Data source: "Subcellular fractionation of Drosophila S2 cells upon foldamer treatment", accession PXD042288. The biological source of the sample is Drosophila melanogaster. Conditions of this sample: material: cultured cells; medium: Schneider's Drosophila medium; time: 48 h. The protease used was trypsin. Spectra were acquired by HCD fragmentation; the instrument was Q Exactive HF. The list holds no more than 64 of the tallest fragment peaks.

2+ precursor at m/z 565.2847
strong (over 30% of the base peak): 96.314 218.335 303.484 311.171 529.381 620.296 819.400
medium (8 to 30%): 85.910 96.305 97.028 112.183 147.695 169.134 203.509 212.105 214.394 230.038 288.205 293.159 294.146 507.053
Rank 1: NPVAQSTDAAR
Probability: 90%
Formula: C45H76N16O18 | Theoretical neutral mass: 1128.5523 Da | Share of listed intensity explained: 35% | Backbone bonds with an ion: 3 of 10 | Observed mass: 1128.555 Da | Residues the ladder does not order: N1-P2, A4-Q5, S6-R11
What each peak is: b2 at 212.11, b3-H2O at 293.16, b3-NH3 at 294.15, b3 at 311.17, y6 at 620.30, y8 at 819.40